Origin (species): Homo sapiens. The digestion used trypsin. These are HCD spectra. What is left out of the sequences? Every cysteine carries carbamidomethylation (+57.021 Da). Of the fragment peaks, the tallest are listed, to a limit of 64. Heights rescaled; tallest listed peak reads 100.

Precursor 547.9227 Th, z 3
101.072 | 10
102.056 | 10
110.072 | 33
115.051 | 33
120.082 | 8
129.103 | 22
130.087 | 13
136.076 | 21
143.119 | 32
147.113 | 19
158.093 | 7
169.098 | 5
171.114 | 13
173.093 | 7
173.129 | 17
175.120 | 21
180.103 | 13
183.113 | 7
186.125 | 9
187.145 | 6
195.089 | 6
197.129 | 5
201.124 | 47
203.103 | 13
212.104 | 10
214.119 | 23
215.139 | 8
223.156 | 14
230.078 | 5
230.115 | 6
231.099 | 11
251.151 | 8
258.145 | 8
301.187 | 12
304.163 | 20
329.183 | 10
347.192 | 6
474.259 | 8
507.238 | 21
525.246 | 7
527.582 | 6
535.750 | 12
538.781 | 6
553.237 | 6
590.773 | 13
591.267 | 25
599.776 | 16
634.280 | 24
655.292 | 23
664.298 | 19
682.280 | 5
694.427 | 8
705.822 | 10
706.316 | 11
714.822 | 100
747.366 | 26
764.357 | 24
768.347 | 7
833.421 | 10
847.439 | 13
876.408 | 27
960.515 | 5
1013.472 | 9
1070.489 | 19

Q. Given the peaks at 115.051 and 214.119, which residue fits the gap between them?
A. The peaks are 99.068 apart, matching valine (V) with residue mass 99.068.

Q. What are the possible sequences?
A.
- (+43.01)-AVTEQGHELSNEER, secure, 99%

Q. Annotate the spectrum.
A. 175.120 [y1], 304.163 [y2], 634.280 [y5], 747.366 [y6], 876.408 [y7], 1013.472 [y8], 507.238 [y8^2+], 1070.489 [y9], 535.750 [y9^2+], 599.776 [y10^2+], 664.298 [y11^2+], 714.822 [y12^2+], 764.357 [y13^2+], 115.051 [b1], 214.119 [b2], 158.093 [y1-17], 590.773 [y10-18^2+], 591.267 [y10-17^2+], 655.292 [y11-18^2+], 705.822 [y12-18^2+], 706.316 [y12-17^2+], 186.125 [a2], 173.129 [int. VT-28], 183.113 [int. VT-18], 195.089 [int. GH], 201.124 [int. VT], 203.103 [int. TE-28], 231.099 [int. TE], 101.072 [imm. Q], 102.056 [imm. E], 110.072 [imm. H]